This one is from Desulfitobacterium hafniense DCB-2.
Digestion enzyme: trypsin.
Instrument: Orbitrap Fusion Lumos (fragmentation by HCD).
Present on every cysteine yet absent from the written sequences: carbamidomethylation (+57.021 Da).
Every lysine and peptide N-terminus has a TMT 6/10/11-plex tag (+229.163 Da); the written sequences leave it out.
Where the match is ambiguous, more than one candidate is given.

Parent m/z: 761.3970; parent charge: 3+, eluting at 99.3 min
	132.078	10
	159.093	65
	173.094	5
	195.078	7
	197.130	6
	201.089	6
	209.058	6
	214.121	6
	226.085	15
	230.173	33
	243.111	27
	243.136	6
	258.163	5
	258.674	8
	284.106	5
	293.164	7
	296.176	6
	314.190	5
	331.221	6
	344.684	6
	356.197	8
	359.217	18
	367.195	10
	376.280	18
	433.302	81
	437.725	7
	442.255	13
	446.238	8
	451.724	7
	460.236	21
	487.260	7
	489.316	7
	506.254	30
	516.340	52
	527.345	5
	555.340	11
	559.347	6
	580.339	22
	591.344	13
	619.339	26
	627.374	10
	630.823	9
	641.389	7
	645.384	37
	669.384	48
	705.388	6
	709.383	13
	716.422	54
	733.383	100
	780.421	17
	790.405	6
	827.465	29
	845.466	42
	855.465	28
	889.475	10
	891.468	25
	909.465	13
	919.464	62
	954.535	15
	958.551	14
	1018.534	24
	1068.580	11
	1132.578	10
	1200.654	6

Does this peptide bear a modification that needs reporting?
Yes, it is modified: oxidation on M2 and oxidation on M13.

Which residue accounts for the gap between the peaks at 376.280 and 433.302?
Observed 57.022, residue mass 57.021, matched to glycine (G).

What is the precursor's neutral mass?
Evaluating 3 × (m/z − 1.00728) gives 2281.169 Da.

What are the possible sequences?
EM[+15.9949]INWVNQLEAEM[+15.9949]GK
How sure: 99%

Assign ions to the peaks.
y1	376.280
y2	433.302
y3	580.339
y4	709.383
y5	780.421
y6	909.465
b1	359.217
b2	506.254
b3	619.339
b4	733.383
b5	919.464
b6	1018.534
b7	1132.578
y3-CH4SO	516.340
y4-CH4SO	645.384
y5-CH4SO	716.422
y6-CH4SO	845.466
y7-CH4SO	958.551
y9-CH4SO	1200.654
b2-CH4SO	442.255
b3-CH4SO	555.340
b4-CH4SO	669.384
b5-CH4SO	855.465
b6-CH4SO	954.535
b7-CH4SO	1068.580
a1	331.221
a3	591.344
a4	705.388
a5	891.468
internal EA-CO	173.094
internal EA	201.089
internal VN	214.121
internal NQ	243.111
internal LE	243.136
internal NQL	356.197
immonium W	159.093
intact tag	230.173

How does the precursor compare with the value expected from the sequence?
The computed m/z is 761.3902; the error is therefore +8.9 ppm.

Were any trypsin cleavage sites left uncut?
None.